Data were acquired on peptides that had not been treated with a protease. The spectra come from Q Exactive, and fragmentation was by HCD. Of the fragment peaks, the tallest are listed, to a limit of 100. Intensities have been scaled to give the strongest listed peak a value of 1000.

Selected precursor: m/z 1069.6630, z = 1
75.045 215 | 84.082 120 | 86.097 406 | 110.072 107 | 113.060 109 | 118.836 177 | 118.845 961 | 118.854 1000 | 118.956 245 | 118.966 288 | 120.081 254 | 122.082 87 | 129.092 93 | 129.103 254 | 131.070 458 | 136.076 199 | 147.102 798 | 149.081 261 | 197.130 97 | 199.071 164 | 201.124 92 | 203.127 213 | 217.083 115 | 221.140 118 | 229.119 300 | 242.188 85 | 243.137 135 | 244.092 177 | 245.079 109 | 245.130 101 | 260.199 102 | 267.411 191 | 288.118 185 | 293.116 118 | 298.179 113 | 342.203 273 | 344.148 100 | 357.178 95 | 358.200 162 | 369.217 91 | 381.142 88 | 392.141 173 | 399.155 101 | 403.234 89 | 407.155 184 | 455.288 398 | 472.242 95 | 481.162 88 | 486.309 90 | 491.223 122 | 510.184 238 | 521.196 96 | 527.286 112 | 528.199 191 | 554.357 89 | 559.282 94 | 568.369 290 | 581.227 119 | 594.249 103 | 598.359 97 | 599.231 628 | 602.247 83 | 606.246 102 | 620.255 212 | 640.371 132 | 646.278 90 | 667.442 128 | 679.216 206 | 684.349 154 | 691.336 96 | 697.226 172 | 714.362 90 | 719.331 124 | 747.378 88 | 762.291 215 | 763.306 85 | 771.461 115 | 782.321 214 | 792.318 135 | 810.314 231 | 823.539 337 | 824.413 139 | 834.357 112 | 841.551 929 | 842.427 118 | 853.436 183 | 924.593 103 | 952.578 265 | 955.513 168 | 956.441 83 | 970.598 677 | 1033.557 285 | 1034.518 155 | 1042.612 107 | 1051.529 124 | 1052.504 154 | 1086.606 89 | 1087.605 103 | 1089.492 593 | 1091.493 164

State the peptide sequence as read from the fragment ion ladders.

At charge 1+, a precursor m/z of 1069.6630 gives a neutral mass of 1068.656 Da.

For the y series, read from the C-terminus and start from water plus a proton (19.018):
y(n) 403.234: +384.216 = a stretch of undetermined residues
y(n) 841.551: +438.317 = a stretch of undetermined residues
y(n) 970.598: +129.047 = E
From: last y ion; to: whole peptide (MH+); difference: 99.07 = V

Reading from the N-terminal end, the b series starts at a proton (1.007):
b2 229.119: +228.112 = a mass that would fit D + L/I, or E + V, or M + P
b3 342.203: +113.084 = L/I
b4 455.288: +113.085 = L/I
b5 568.369: +113.081 = L/I
b6 667.442: +99.073 = V
b7 823.539: +156.097 = R
b8 952.578: +129.039 = E
Interval from the last b ion to the full peptide (MH+ less H2O): 99.07 = V

It matches VELIIVREV, which is 1068.654 Da by calculation. The masses do not tell L from I, so that choice is not read from the ladders.

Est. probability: 99%
Annotation:
403.234 → y(3) +REV
841.551 → y(7)
970.598 → y(8) +E
229.119 → b(2) +VE
342.203 → b(3) +L
455.288 → b(4) +I
568.369 → b(5) +I
667.442 → b(6) +V
823.539 → b(7) +R
952.578 → b(8) +E
598.359 → y(5)-NH3
201.124 → a(2)
924.593 → a(8)
86.097 → imm(L/I)